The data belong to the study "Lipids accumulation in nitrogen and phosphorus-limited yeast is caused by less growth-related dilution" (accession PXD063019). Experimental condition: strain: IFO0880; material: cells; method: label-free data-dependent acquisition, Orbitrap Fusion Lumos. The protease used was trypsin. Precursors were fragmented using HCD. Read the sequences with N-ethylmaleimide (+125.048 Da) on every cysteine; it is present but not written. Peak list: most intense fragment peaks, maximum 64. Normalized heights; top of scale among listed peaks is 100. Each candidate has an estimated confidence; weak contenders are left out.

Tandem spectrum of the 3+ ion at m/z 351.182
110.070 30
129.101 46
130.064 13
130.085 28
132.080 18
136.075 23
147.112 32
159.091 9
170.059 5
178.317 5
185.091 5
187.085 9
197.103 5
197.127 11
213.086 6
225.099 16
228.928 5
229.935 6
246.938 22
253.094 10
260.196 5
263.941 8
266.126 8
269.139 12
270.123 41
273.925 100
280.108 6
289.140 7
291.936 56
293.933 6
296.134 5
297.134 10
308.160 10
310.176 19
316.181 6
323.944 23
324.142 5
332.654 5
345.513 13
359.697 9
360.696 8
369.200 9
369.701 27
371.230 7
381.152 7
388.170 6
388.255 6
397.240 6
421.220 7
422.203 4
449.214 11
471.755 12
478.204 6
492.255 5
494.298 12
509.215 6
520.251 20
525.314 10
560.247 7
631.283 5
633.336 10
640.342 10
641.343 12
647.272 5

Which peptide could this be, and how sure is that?
QWPDHQLK (confidence 99%)

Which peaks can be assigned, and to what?
147.112 -> y1, 260.196 -> y2, 388.255 -> y3, 525.314 -> y4, 640.342 -> y5, 369.200 -> y6++, 129.101 -> y1-H2O, 130.085 -> y1-NH3, 371.230 -> y3-NH3, 297.134 -> b2-H2O, 509.215 -> b4-H2O, 381.152 -> internal-DHQ, 478.204 -> internal-PDHQ, 110.070 -> H immonium, 159.091 -> W immonium

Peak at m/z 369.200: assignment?
m/z 369.200 is due to y6++, that is, the last 6 residues (PDHQLK), charge 2+.

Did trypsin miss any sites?
Count: 0.